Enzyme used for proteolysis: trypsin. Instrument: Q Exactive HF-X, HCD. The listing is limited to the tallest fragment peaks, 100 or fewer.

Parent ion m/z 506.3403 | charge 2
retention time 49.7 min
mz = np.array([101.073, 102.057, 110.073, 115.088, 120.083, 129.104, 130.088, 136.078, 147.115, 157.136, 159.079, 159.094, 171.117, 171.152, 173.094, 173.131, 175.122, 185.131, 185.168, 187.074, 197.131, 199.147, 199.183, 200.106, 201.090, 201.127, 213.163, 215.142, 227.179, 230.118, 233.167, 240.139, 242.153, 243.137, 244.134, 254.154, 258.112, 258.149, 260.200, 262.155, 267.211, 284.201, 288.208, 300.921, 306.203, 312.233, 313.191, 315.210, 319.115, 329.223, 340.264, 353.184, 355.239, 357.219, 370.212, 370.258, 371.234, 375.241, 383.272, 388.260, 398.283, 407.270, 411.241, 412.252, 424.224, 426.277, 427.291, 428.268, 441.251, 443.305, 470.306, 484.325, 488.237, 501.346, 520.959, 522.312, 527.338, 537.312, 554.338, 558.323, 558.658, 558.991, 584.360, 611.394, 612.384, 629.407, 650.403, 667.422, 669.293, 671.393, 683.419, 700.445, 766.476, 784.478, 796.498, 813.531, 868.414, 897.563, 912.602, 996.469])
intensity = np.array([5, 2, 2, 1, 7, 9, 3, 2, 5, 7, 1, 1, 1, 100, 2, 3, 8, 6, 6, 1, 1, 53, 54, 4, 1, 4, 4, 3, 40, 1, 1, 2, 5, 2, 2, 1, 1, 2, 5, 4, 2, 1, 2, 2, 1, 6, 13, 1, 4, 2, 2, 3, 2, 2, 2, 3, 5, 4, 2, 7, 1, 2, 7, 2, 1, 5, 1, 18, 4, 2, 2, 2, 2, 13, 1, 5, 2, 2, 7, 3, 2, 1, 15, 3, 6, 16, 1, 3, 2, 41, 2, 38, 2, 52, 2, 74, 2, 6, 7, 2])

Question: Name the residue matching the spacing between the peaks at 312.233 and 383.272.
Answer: Observed difference: 71.039. Matching residue: alanine (A). Residue mass: 71.037.

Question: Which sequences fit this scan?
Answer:
#1 VVLAQLQLK, 0.99

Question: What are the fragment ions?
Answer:
- 101.073: imm Q
- 129.104: y1-H2O+
- 130.088: y1-NH3+
- 147.115: y1+
- 157.136: int. LA-CO
- 171.152: a2+
- 185.131: int. LA
- 185.168: int. VL-CO
- 199.147: b2+
- 200.106: int. AQ
- 213.163: int. VL
- 242.153: int. QL
- 260.200: y2+
- 284.201: int. VLA
- 312.233: b3+
- 313.191: int. LAQ
- 315.210: y5++
- 355.239: int. LQL
- 370.212: int. QLQ
- 371.234: y3-NH3+
- 383.272: b4+
- 388.260: y3+
- 407.270: y7++
- 426.277: int. LAQL
- 441.251: int. AQLQ
- 484.325: y4-NH3+
- 501.346: y4+
- 612.384: y5-NH3+
- 629.407: y5+
- 683.419: y6-NH3+
- 700.445: y6+
- 796.498: y7-NH3+
- 813.531: y7+
- 912.602: y8+

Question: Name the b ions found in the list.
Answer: b2, b3 and b4.